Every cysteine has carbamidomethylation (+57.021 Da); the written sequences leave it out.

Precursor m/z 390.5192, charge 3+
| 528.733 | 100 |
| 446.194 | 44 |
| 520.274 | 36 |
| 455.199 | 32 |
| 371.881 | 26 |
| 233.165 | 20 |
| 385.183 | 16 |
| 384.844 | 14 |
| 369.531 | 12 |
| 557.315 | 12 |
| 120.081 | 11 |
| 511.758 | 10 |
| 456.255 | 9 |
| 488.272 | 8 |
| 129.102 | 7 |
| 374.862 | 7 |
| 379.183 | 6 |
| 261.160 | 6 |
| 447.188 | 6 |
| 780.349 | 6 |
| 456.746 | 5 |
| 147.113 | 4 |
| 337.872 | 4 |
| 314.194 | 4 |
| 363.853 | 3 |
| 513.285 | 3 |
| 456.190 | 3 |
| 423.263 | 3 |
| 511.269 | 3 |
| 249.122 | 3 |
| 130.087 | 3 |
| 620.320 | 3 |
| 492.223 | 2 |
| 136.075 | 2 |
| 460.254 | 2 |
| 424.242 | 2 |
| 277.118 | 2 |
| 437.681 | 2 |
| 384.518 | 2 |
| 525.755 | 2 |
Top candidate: LFECKQCGK - 0.99
Modifications: only the fixed ones; Elemental formula: C49H80N14O15S2; Error: -1.0 ppm; Share of listed intensity explained: 58%; Order taken from the database: Q6-G8
Ion assignments: {"528.733": "y8++", "446.194": "y7-H2O++", "455.199": "y7++", "233.165": "a2", "384.844": "precursor-NH3+++", "120.081": "imm(F)", "129.102": "y1-H2O", "261.160": "b2", "780.349": "y6", "147.113": "y1", "249.122": "internal-FE-CO", "130.087": "y1-NH3", "620.320": "y5", "492.223": "y4", "277.118": "internal-FE", "384.518": "precursor-H2O+++"}

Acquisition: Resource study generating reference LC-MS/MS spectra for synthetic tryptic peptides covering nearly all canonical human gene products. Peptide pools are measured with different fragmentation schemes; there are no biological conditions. Experimental condition: run type: standard. The fragments were produced by HCD. The sample consists of synthetic peptides.